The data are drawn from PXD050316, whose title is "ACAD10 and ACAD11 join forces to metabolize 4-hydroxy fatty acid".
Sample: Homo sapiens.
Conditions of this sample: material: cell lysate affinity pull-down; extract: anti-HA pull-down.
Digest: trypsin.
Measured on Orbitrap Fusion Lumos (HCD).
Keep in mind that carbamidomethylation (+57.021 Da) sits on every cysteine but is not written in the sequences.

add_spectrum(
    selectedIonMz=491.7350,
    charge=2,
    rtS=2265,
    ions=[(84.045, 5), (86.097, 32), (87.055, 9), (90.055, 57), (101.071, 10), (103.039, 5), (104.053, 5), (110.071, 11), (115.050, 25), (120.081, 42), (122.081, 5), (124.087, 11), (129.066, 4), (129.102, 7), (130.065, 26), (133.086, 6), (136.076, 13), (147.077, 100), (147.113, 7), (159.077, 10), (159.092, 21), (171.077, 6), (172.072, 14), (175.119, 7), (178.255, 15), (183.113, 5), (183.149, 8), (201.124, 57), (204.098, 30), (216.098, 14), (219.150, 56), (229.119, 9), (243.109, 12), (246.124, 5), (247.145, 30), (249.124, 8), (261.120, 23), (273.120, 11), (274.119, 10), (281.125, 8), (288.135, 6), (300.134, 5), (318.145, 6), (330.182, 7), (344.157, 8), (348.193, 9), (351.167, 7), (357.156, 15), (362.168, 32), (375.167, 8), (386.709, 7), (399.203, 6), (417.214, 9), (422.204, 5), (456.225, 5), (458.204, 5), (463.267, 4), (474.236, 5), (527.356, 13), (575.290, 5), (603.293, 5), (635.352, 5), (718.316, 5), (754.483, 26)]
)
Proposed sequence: VFTSWTGGGA
Chance of being right: 0.99
Modifications: none
Chemical formula: C45H63N11O14
Cleavages seen: 7 of 9
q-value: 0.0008
Source protein: Protease 1 (P15636)
Neutral mass: 981.455 Da
Cleavage: one end was not made by the enzyme
Fragment ions:
ion	m/z
y1+	90.055
y2+	147.077
y3+	204.098
y4+	261.120
y5+	362.168
b2+	247.145
b3+	348.193
y2-H2O+	129.066
y4-H2O+	243.109
y5-H2O+	344.157
y8-H2O+	718.316
b3-H2O+	330.182
b4-H2O+	417.214
b5-H2O+	603.293
a2+	219.150
internal GG-CO	87.055
internal GG	115.050
internal TG	159.077
internal GGG	172.072
internal TGG	216.098
internal SW-CO	246.124
internal FT	249.124
internal TGGG	273.120
internal SW	274.119
internal WT	288.135
internal TSW-H2O	357.156
internal TSW	375.167
immonium F	120.081
immonium W	159.092